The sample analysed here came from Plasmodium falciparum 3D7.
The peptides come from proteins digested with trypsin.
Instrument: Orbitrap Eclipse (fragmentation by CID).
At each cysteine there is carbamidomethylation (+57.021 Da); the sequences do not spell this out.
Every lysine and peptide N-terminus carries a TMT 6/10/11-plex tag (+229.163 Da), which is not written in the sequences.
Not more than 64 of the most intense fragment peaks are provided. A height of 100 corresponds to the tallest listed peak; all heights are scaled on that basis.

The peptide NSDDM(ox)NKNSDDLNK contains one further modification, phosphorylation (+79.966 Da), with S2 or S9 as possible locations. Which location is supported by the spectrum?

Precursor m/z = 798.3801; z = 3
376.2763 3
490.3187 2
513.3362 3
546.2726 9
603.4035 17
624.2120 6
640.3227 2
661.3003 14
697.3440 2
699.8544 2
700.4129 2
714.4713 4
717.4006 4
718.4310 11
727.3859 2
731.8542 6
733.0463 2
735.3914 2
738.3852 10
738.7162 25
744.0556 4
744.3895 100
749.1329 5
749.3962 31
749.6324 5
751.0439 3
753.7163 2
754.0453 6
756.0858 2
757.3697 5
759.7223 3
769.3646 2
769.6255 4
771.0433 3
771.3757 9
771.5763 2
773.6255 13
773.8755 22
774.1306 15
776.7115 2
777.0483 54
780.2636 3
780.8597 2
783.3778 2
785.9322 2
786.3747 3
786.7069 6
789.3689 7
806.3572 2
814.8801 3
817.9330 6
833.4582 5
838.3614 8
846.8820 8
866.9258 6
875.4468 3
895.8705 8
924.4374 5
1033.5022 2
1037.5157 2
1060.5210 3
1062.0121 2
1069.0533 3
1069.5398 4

The modification lies on S9, hence NSDDM(ox)NKNS(ph)DDLNK. Checked against b3 at 546.2726, b4 at 661.3003 and y10²⁺ at 866.9258: S9 fits, no fit for S2.

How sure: 0.99
Peak annotations: 376.2763: y1 | 490.3187: y2 | 546.2726: b3 | 603.4035: y3 | 640.3227: b7²⁺ | 661.3003: b4 | 697.3440: b8²⁺ | 718.4310: y4 | 731.8542: b9-H3PO4²⁺ | 777.0483: prec-CH4SO³⁺ | 789.3689: b10-H3PO4²⁺ | 817.9330: y10-H3PO4²⁺ | 833.4582: y5 | 838.3614: b10²⁺ | 846.8820: b11-H3PO4²⁺ | 866.9258: y10²⁺ | 875.4468: y11-H3PO4²⁺ | 895.8705: b11²⁺ | 924.4374: y11²⁺